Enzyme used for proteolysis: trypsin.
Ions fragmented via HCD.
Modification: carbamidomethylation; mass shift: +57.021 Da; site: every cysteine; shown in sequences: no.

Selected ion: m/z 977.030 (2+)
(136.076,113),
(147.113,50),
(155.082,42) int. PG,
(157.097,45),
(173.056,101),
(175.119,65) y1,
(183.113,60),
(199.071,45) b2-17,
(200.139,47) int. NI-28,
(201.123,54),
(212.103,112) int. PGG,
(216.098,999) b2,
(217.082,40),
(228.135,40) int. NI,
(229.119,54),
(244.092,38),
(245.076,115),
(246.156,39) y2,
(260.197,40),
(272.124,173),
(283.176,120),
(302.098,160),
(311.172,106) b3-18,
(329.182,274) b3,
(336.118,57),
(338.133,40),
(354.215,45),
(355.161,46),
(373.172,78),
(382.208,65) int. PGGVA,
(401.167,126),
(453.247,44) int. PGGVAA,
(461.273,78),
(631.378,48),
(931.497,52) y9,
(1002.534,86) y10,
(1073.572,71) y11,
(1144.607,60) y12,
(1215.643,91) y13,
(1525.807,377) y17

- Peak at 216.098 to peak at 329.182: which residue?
  The spacing of 113.084 matches leucine or isoleucine (L/I), whose residue mass is 113.084.

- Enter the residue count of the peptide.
  Residues: 21.

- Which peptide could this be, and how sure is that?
  TNIVPGGVAAAAQSAATLNAR 0.99
Probably co-isolated: VGDEVYGDINEEGLSNLK (2+), giving y1 147.113, b2 157.097, y2 260.197, b3 272.124, b4 401.167, y4 461.273, y6 631.378